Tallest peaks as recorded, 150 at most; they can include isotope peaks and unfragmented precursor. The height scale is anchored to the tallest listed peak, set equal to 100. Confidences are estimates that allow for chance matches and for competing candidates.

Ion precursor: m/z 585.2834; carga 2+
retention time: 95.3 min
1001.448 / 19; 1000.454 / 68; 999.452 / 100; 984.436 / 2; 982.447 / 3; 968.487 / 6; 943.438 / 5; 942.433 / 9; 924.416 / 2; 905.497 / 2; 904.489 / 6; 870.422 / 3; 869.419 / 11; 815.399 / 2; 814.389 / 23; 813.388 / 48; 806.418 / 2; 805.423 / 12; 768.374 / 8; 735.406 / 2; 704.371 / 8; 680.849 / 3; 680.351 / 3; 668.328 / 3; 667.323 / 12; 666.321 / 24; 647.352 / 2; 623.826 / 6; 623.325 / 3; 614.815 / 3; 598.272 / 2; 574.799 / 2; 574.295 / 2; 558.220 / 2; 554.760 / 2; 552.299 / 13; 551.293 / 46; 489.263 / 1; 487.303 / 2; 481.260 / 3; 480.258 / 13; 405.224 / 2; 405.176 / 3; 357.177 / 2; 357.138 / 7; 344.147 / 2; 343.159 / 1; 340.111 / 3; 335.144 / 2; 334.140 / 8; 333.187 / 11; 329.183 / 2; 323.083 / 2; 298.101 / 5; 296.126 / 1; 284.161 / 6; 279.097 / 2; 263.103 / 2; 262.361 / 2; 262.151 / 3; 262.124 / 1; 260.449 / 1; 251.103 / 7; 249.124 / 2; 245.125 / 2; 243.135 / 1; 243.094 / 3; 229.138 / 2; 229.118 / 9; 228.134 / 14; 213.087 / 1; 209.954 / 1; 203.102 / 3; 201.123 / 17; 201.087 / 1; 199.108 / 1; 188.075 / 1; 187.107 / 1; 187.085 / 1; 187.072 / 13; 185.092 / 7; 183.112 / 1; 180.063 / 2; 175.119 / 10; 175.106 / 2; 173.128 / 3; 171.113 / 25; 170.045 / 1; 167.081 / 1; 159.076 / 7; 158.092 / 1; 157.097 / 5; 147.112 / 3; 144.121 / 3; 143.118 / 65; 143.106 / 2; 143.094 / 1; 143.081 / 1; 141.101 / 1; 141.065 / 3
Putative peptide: AVGEFDAFASR (confident, 99%)
Calculated monoisotopic mass: 1168.5513 Da
Error: +0.8 ppm
Intensity explained: 71%
Cleavages seen: 9 of 10
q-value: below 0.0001
From protein: Peptide chain release factor 2 (prfB, Q6MMY2)
Residues: 14-24
Protein's organism: Bdellovibrio bacteriovorus
Neutral mass: 1168.552 Da
Residues whose order the peaks leave open: A1-V2
Fragment ions:
* 141.065 = internal AS-H2O
* 143.118 = a2
* 144.121 = a2 iso1
* 157.097 = internal VG
* 158.092 = y1-NH3
* 159.076 = internal AS
* 171.113 = b2
* 175.119 = y1
* 187.072 = internal GE
* 188.075 = internal GE iso1
* 228.134 = b3
* 229.138 = b3 iso1
* 245.125 = y2-NH3
* 262.151 = y2
* 263.103 = internal FD
* 329.183 = a4
* 333.187 = y3
* 334.140 = internal GEF
* 335.144 = internal GEF iso1
* 357.177 = b4
* 405.176 = internal DAFA
* 480.258 = y4
* 481.260 = y4 iso1
* 551.293 = y5
* 552.299 = y5 iso1
* 666.321 = y6
* 667.323 = y6 iso1
* 668.328 = y6 iso2
* 813.388 = y7
* 814.389 = y7 iso1
* 815.399 = y7 iso2
* 924.416 = y8-H2O
* 942.433 = y8
* 943.438 = y8 iso1
* 999.452 = y9
* 1000.454 = y9 iso1

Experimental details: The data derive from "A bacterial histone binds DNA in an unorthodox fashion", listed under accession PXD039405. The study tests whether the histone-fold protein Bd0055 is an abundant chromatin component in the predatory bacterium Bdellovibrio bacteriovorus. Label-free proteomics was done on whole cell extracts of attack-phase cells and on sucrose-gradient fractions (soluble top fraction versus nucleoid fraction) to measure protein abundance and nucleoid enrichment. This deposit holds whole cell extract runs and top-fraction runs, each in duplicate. The sample: organism: Bdellovibrio bacteriovorus; material: cells; extract: whole cell extract; method: Q Exactive, HCD, 120 min gradient. The protein sample was treated with trypsin for digestion. Fragmentation mode: HCD.